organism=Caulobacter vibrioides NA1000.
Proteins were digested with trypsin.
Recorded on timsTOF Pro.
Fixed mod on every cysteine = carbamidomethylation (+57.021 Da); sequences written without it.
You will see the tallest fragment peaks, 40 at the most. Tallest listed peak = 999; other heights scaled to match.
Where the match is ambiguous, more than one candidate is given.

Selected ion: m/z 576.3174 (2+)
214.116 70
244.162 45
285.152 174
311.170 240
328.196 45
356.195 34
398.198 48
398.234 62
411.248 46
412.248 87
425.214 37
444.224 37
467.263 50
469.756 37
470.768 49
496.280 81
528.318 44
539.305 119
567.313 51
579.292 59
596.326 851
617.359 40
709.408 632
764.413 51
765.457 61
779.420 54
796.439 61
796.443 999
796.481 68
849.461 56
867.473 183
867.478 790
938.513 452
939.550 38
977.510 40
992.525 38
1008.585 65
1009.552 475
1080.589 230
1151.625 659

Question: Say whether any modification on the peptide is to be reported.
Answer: No modifications to list.

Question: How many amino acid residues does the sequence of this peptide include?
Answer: The peptide has 12 residues.

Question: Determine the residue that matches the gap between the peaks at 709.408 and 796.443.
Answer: Observed 87.035, residue mass 87.032, matched to serine (S).

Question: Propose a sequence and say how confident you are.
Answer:
* AAAAASLGQVHR	very high

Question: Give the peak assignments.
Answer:
  411.248 y3
  539.305 y4
  596.326 y5
  709.408 y6
  796.443 y7
  867.478 y8
  938.513 y9
  469.756 y9²⁺
  1009.552 y10
  1080.589 y11
  214.116 b3
  285.152 b4
  356.195 b5
  977.510 b11
  579.292 y5-NH3
  779.420 y7-NH3
  849.461 y8-H2O
  992.525 y10-NH3
  496.280 y10-H2O²⁺
  425.214 b6-H2O
  328.196 a5
  567.313 precursor-H2O²⁺
  1151.625 precursor

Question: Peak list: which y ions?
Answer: y3, y4, y5, y6, y7, y8, y9, y10 and y11.

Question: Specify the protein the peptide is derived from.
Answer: 2-polyprenylphenol 6-hydroxylase accessory protein ubiB (CCNA_03421, A0A0H3CD82), residues 124 to 135.